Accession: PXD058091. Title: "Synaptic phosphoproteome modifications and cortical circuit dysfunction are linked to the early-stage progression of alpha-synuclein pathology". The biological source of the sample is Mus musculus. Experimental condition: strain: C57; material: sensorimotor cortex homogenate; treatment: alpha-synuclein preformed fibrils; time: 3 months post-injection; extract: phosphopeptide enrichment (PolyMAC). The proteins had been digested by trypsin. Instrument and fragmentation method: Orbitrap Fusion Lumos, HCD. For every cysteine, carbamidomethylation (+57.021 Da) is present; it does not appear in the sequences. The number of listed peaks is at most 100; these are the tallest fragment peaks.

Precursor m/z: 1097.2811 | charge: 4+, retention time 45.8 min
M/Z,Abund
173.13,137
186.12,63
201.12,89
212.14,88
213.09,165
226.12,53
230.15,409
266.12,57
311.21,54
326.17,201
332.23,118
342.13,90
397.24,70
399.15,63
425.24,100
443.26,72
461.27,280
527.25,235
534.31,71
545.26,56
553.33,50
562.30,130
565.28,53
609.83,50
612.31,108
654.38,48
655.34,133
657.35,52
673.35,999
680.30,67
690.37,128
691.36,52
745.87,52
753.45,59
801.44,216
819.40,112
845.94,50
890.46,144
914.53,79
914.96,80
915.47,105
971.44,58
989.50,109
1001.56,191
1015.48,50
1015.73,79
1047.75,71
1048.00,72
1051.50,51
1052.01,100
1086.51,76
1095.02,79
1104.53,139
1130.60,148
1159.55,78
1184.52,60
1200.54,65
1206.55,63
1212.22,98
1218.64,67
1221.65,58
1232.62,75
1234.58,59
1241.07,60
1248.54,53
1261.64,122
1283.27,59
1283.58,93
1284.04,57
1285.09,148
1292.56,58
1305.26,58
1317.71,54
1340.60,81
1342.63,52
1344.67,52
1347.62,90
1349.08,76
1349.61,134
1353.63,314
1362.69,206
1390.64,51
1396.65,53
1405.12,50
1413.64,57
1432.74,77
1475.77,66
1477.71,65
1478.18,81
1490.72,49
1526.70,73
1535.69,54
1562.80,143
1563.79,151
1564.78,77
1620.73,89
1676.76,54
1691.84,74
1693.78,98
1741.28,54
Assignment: VTKPDLVHQEAVDKEESYESSGEHESLTMESLKPDEGKK
ID confidence: 0.99
Competing matches: none
PTMs: none; Explained intensity: 58%; Bond coverage: 24 of 38; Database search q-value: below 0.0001; Species: Mus musculus
Fragment assignments: 673.35 y6; 230.15 TK internal; 461.27 y4; 527.25 PDEGK internal; 801.44 y7; 1362.69 y12; 326.17 PDL internal; 1001.56 y9; 213.09 PD internal; 1130.60 y10; 1562.80 y14; 173.13 a2; 655.34 y6-H2O; 562.30 PDLVH internal; 1261.64 y11; 332.23 y3; 425.24 PDLV internal; 1052.01 y19^2+ 13C; 342.13 PDE internal; 201.12 b2; 212.14 TK-H2O internal; 1340.60 y24-NH3^2+; 914.96 y16^2+; 1095.02 y20^2+; 914.53 y8; 1159.55 y21^2+; 1432.74 b13; 1086.51 y20-NH3^2+; 1691.84 y15; 443.26 y4-H2O; 1218.64 b11; 1475.77 y13; 399.15 PDEG internal; 186.12 GK internal; 1206.55 b22-NH3^2+; 1241.07 y22^2+; 753.45 b7; 1413.64 y25^2+; 266.12 HQ internal; 311.21 b3-H2O; 1317.71 b12; 1344.67 y12-H2O; 1051.50 y19^2+; 1405.12 y25-NH3^2+; 609.83 b11^2+; 654.38 b6